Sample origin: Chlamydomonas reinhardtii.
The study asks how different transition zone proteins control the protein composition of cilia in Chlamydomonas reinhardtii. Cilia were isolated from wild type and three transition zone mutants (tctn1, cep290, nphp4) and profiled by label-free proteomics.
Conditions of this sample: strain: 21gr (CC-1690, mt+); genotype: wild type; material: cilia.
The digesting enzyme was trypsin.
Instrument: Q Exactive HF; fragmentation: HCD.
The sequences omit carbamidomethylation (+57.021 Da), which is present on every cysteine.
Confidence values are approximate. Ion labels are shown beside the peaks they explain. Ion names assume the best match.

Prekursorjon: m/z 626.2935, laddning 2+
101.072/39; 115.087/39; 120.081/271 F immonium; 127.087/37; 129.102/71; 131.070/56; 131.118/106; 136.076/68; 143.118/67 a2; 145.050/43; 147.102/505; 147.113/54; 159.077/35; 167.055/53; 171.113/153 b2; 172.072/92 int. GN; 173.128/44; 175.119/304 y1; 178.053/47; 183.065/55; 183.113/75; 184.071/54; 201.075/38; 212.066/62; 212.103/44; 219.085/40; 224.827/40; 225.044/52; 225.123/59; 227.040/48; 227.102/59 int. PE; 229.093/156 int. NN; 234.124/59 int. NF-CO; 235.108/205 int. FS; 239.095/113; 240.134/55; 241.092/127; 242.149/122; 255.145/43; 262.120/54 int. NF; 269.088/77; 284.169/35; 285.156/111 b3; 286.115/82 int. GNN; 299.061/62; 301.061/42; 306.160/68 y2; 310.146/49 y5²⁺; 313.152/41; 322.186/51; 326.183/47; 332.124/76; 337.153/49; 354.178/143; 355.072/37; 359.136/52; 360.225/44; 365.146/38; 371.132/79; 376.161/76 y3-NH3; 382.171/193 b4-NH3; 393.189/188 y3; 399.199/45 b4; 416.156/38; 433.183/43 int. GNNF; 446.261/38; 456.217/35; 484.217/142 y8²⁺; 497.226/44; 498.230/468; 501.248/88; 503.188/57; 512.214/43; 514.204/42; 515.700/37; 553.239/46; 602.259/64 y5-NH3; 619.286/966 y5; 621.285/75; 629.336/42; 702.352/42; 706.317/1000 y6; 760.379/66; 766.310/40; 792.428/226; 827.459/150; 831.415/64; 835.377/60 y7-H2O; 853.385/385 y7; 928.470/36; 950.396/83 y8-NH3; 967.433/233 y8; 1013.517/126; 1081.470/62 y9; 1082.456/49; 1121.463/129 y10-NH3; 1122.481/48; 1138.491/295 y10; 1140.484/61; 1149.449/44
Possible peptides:
#1 IGNNFSPESMR, probability 0.99
Mods: none
Molecular formula: C52H82N16O18S
Calculated monoisotopic mass: 1250.5714 Da
Precursor error: +0.9 ppm
Matched intensity: 53%
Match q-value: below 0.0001